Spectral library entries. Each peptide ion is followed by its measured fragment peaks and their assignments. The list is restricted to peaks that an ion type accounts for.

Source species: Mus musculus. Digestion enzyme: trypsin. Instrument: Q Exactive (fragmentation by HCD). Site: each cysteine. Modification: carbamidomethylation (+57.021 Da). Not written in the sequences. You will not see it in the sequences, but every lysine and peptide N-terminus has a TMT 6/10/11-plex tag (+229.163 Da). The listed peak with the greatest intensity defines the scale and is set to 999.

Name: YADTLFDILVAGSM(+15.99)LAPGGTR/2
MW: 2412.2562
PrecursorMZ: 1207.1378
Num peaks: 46
112.087 30 Imm-R-NH3
120.081 37 Imm-F
155.081 46 int PG
158.093 57 y1-NH3
175.119 158 y1
212.103 45 int PGG
230.170 784 tag ion
259.140 45 y2-NH3
313.151 45 int PGGT
365.239 264 a1
393.233 395 b1
436.276 83 a2
464.271 235 b2
470.236 152 y5-NH3
487.263 297 y5
558.300 74 y6
579.298 999 b3
652.350 42 a4
662.335 58 b4-H2O
671.383 67 y7
680.345 317 b4
754.420 28 y8-CH4SO
765.434 67 a5
775.420 38 b5-H2O
793.429 194 b5
841.452 40 y9-CH4SO
898.475 111 y10-CH4SO
912.503 36 a6
940.500 91 b6
969.511 183 y11-CH4SO
1055.525 384 b7
1068.581 97 y12-CH4SO
1168.610 112 b8
1175.136 54 p-CH4SO²⁺
1175.638 148 p-CH4SO²⁺ M+1
1181.665 86 y13-CH4SO
1281.693 57 b9
1282.696 67 b9 M+1
1294.749 160 y14-CH4SO
1380.771 31 b10
1409.781 34 y15-CH4SO
1410.782 47 y15-CH4SO M+1
1556.836 47 y16-CH4SO
1557.845 56 y16-CH4SO M+1
1770.978 33 y18-CH4SO
1771.971 61 y18-CH4SO M+1
Confidence: 99%

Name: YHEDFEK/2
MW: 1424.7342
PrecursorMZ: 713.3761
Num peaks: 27
110.072 135 Imm-H
230.170 999 tag ion
249.098 30 int HE-H2O
267.109 47 int HE
364.125 19 int HED-H2O
365.239 174 a1
376.276 248 y1
382.136 40 int HED
393.234 264 b1
487.308 24 y2-H2O
502.298 74 a2
505.319 99 y2
517.261 38 y6²⁺
530.293 115 b2
631.341 16 a3
652.387 295 y3
659.336 70 b3
767.414 123 y4
774.362 202 b4
878.454 16 y5-H2O
893.435 14 a5
894.439 16 a5 M+1
896.457 90 y5
921.432 38 b5
1022.482 16 a6
1033.516 79 y6
1050.476 39 b6
Confidence: 99%